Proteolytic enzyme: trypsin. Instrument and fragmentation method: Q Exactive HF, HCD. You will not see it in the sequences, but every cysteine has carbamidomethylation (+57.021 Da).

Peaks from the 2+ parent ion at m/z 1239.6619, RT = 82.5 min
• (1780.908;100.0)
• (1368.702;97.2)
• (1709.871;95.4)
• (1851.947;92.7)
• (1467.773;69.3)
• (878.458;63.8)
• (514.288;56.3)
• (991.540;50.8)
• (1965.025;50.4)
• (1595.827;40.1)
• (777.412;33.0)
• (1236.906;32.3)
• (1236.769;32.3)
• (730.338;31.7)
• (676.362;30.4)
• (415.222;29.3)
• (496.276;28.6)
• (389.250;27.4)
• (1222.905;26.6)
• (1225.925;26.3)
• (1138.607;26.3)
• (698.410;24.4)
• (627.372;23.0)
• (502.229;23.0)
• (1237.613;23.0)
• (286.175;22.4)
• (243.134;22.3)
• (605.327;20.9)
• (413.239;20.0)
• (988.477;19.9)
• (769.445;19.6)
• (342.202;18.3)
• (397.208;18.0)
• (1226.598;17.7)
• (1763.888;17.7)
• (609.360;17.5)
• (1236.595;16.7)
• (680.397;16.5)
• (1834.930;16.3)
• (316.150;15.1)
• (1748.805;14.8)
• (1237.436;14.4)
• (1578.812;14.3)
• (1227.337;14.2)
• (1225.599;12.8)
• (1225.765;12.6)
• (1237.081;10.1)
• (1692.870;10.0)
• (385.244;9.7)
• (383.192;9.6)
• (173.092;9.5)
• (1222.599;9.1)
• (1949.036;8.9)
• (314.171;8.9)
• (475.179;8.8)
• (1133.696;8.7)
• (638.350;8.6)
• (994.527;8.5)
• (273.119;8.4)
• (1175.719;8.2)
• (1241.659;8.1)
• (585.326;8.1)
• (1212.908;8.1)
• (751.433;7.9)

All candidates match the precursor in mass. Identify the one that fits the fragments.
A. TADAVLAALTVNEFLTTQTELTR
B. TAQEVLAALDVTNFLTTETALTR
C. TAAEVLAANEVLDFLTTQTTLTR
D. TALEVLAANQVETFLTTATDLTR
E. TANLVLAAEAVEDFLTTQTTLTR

Selected: D, TALEVLAANQVETFLTTATDLTR.

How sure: firm
Annotated peaks:
* 1780.908 = y16+
* 1368.702 = y12+
* 1709.871 = y15+
* 1851.947 = y17+
* 1467.773 = y13+
* 878.458 = y8+
* 514.288 = b5+
* 991.540 = y9+
* 1965.025 = y18+
* 1595.827 = y14+
* 777.412 = y7+
* 676.362 = y6+
* 415.222 = b4+
* 496.276 = b5-H2O+
* 389.250 = y3+
* 1138.607 = y10+
* 698.410 = b7+
* 627.372 = b6+
* 286.175 = b3+
* 243.134 = internal LE
* 605.327 = y5+
* 413.239 = internal ALEV
* 769.445 = b8+
* 342.202 = internal LEV
* 397.208 = b4-H2O+
* 1763.888 = y16-NH3+
* 609.360 = b6-H2O+
* 680.397 = b7-H2O+
* 1834.930 = y17-NH3+
* 1578.812 = y14-NH3+
* 173.092 = b2+
* 314.171 = internal ALE
* 994.527 = b10-NH3+
* 751.433 = b8-H2O+